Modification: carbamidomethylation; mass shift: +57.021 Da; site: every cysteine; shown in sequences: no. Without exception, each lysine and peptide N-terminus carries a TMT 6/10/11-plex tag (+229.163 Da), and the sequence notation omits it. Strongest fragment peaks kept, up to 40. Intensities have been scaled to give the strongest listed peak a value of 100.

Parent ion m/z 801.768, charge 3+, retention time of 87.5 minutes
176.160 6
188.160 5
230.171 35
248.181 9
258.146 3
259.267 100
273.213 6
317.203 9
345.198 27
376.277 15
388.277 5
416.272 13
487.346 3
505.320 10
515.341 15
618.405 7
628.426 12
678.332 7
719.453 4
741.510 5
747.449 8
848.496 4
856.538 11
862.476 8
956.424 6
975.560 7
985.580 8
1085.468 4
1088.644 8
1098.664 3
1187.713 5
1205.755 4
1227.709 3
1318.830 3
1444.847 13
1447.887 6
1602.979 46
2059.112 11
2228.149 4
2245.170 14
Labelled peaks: {"y1": 376.28, "y2": 505.32, "y3": 618.41, "y4": 719.45, "y5": 848.50, "y6": 1205.76, "y7": 1318.83, "y8": 1447.89, "y13": 2059.11, "b1": 345.20, "b4": 678.33, "b6": 956.42, "b7": 1085.47, "a1": 317.20, "intact tag": 230.17}
Potential peptides: {"N(+0.98)FAN(+0.98)YDEIKETIEK": "99%"}
Modifications: deamidation on N1 and deamidation on N4 | Chemical formula: C100[13C]12H174N19[15N]3O35 | Monoisotopic mass: 2402.2826 Da | Backbone bonds with an ion: 10 of 13 | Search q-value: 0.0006

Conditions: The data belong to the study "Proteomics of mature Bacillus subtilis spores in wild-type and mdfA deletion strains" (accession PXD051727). The origin of the sample is Bacillus subtilis PY79. Enzyme: trypsin. Run on Orbitrap Fusion.